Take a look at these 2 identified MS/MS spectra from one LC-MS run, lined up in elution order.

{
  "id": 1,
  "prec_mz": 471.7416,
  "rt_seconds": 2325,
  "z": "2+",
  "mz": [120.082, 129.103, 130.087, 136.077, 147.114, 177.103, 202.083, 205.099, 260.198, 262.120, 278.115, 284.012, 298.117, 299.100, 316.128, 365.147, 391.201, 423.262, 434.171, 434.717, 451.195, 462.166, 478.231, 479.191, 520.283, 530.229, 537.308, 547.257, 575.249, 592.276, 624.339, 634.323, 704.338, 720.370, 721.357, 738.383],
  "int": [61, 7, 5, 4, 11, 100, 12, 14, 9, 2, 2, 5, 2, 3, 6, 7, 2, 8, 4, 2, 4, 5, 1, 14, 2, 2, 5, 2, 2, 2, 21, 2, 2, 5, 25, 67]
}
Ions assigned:
a2 177.103
y6 738.383
immonium F 120.082
y6-NH3 721.357
y5 624.339
b2 205.099
int. NSNY 479.191
int. NS 202.083
y1 147.114
y2 260.198
y3 423.262
int. SNY 365.147
y1-H2O 129.103
int. NSN 316.128
y1-NH3 130.087
y4 537.308
y6-H2O 720.370
immonium Y 136.077
y7-NH3 2+ 434.717
int. FN 262.120
y4-NH3 520.283
int. NY 278.115
int. NYL 391.201
int. NSN-H2O 298.117
int. SNYL 478.231
Putative peptide: GFNSNYLK, 0.99
Backbone bonds with an ion: 6 of 7
Order taken from the database: G1-F2

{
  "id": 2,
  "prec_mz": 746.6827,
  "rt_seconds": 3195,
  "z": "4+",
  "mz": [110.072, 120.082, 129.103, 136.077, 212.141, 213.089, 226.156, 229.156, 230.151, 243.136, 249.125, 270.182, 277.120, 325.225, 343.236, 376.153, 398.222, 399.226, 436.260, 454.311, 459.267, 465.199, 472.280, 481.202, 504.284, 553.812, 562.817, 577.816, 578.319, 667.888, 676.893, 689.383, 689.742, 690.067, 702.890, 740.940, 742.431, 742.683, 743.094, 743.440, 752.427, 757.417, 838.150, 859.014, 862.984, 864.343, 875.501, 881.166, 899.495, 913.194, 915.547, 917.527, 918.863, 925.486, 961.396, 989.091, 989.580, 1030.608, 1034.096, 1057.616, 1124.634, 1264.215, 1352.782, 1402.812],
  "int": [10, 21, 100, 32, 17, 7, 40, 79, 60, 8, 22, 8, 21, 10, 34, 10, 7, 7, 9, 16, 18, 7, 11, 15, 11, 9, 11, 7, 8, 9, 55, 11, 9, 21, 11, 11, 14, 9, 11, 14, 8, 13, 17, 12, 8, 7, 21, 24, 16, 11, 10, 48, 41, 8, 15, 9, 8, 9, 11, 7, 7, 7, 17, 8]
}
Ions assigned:
y2 229.156
b2 230.151
y13 2+ 676.893
y9 917.527
y25 3+ 918.863
int. KP 226.156
b3 343.236
y24 3+ 881.166
immonium F 120.082
y9 2+ 459.267
y23 3+ 838.150
y13 1352.782
b2-H2O 212.141
y4 454.311
precursor-NH3 4+ 742.431
b7 757.417
y16 2+ 859.014
y14 2+ 740.940
b18 2+ 1034.096
b4 472.280
b9 2+ 504.284
b12 2+ 702.890
b3-H2O 325.225
immonium H 110.072
y17 2+ 915.547
y13-H2O 2+ 667.888
b18 3+ 689.742
precursor-NH3 4+ iso1 742.683
y18 2+ 989.091
int. PPQL 436.260
y10 1030.608
b13 2+ 752.427
b10 2+ iso1 578.319
int. IE 243.136
b10 2+ 577.816
int. GLDI 399.226
int. IHF 398.222
y19 2+ 1057.616
Putative peptide: TKIEGLDIHFIHVKPPQLPAGHTPKPL, 0.99
Backbone bonds with an ion: 15 of 26
Order taken from the database: T1-K2, G5-D7, P15-Q17, P19-T23, P24-K25, P26-L27

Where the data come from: Species sampled: Homo sapiens. The data were collected using HCD fragmentation.